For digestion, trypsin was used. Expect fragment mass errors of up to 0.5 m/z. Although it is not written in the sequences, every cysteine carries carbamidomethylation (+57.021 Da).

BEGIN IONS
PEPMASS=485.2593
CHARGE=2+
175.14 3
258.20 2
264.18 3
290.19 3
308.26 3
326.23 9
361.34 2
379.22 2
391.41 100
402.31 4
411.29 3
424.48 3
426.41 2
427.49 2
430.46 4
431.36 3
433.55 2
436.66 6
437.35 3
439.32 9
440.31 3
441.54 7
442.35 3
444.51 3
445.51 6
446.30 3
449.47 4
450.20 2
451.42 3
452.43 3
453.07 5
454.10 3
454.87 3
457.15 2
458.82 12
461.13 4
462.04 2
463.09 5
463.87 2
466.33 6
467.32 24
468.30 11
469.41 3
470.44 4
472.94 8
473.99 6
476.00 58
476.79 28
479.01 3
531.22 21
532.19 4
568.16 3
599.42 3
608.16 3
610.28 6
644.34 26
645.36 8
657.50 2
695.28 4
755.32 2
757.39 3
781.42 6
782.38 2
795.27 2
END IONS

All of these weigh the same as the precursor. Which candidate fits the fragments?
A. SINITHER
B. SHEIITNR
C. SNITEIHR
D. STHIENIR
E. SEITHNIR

The peptide is STHIENIR (D). Per candidate, the matched b and y ions number 3 for A, 6 for B, 3 for C, 11 for D and 6 for E.

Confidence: 99%
Interpreted peaks: [(391.41, "y6^2"), (476.00, "parent-18^2"), (644.34, "y5"), (531.22, "y4"), (326.23, "b3"), (439.32, "b4"), (645.36, "y5 isotope"), (781.42, "y6"), (532.19, "y4 isotope"), (402.31, "y3"), (308.26, "b3-18"), (175.14, "y1"), (440.31, "b4 isotope"), (568.16, "b5"), (782.38, "y6 isotope"), (795.27, "b7")]